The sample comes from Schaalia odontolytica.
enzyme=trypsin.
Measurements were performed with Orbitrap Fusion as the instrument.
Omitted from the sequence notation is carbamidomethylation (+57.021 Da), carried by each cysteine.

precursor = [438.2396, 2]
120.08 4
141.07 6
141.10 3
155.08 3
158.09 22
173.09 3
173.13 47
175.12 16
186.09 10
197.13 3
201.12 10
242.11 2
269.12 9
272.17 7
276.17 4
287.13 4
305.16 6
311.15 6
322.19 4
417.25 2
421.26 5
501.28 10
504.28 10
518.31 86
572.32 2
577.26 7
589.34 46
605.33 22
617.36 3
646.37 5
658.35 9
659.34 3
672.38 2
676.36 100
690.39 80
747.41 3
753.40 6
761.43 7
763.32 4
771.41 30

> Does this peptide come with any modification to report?
No, nothing to report.

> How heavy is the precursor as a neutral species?
Computed: 874.465 Da. Method: (m/z − 1.00728) × 2.

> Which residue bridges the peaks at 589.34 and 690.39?
The gap amounts to 101.05; the matching residue is threonine (T) at residue mass 101.05.

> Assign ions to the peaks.
175.12 y1 +R; 322.19 y2 +F; 518.31 y4 +PV; 589.34 y5 +A; 690.39 y6 +T; 761.43 y7 +A; 186.09 b2 +NA; 287.13 b3 +T; 305.16 y2-NH3; 501.28 y4-NH3; 572.32 y5-NH3; 672.38 y6-H2O; 269.12 b3-H2O; 158.09 a2; 155.08 internal AT-H2O; 173.09 internal AT; 197.13 internal PV; 120.08 imm. F

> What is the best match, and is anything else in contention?
NATAPVFR (firm, 99%)

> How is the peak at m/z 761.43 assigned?
You are looking at y7 at m/z 761.43, which corresponds to the last 7 residues (ATAPVFR), charge 1+.

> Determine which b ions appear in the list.
b2 and b3.

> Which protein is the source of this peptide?
2-isopropylmalate synthase (leuA, A0A2I1HZK8), residues 143 to 150.

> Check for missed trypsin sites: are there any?
The peptide contains none.